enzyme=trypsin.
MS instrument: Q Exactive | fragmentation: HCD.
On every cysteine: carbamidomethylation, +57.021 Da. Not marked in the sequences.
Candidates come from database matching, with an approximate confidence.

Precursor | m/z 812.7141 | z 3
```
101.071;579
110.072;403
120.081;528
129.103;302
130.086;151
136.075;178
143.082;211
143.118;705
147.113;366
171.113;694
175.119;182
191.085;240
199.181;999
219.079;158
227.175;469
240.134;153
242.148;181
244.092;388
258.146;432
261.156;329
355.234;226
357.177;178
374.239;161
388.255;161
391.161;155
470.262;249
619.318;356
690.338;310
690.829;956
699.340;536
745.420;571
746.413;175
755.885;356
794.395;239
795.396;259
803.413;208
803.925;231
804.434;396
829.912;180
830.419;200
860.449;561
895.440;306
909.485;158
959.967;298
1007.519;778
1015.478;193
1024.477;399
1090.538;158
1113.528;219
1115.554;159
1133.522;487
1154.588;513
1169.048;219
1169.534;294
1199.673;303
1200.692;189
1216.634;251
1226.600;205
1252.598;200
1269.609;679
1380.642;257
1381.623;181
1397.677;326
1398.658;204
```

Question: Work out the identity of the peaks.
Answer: 101.071 -> imm. Q | 110.072 -> imm. H | 120.081 -> imm. F | 129.103 -> y1-H2O | 130.086 -> y1-NH3 | 136.075 -> imm. Y | 143.118 -> a2 | 147.113 -> y1 | 171.113 -> b2 | 240.134 -> b3-H2O | 258.146 -> b3 | 388.255 -> y3 | 794.395 -> y13^2+ | 829.912 -> y14^2+ | 830.419 -> y14^2+ M+1 | 895.440 -> y15^2+ | 959.967 -> y16^2+ | 1015.478 -> y17-H2O^2+ | 1024.477 -> y17^2+ | 1133.522 -> y19^2+ | 1169.048 -> y20^2+ | 1216.634 -> y10

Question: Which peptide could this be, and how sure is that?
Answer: {"VASMEEMASFHTDAYLQHLQK": "99%"}

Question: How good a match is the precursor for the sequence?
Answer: Calculated m/z 812.7156 implies an error of -1.8 ppm.

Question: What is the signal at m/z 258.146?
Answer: The ion b3 accounts for m/z 258.146: the first 3 residues (VAS), charge 1+.